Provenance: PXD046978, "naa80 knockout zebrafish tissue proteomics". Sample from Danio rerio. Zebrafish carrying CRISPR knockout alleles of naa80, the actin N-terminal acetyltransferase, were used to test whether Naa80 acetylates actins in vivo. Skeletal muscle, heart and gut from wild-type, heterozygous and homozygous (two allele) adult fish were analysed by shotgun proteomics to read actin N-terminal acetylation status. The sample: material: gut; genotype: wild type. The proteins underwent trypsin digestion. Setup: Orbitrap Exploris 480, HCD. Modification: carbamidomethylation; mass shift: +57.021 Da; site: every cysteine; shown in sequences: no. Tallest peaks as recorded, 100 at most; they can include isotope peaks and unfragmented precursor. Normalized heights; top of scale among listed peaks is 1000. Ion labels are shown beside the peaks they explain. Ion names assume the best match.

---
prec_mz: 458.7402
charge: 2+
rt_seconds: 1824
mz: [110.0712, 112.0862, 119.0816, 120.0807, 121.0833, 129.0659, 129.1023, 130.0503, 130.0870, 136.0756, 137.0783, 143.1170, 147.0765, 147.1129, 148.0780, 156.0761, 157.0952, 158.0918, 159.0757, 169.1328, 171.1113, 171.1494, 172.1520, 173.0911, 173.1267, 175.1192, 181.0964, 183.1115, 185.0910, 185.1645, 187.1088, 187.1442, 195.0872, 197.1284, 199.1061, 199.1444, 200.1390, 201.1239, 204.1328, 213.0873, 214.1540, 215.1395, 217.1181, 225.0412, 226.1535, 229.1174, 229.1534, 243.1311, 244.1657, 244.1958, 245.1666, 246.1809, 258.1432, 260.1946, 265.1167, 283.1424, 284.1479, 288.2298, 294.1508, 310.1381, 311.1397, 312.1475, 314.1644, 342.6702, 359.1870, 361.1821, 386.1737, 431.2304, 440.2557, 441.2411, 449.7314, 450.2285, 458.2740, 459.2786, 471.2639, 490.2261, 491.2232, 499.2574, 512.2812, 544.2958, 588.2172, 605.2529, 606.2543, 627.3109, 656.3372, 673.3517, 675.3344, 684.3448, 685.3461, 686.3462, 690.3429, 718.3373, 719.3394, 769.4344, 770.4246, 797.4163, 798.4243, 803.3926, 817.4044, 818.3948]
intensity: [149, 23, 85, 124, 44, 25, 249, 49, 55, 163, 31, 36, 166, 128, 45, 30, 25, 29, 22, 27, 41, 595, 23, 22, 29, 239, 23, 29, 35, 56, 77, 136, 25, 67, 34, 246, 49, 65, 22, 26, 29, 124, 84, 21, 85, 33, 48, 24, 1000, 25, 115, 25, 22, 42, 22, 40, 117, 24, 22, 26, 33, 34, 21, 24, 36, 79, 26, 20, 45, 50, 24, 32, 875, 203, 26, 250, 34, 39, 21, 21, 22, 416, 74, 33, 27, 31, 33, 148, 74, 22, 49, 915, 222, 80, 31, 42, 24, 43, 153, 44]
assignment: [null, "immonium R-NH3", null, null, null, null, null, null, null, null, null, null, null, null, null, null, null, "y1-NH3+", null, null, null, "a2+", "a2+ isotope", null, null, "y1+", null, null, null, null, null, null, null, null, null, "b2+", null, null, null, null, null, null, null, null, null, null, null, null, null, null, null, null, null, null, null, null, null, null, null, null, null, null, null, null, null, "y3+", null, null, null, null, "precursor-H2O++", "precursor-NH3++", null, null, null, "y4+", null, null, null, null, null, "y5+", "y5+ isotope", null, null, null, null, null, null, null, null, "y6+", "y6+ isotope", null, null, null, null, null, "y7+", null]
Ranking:
- VVIDEADR (prob. 0.95)
Modifications: none | Theoretical neutral mass: 915.4662 Da | Precursor mass error: -0.3 ppm | Bonds covered: 6 of 7 | Peptide ends: one end was not made by the enzyme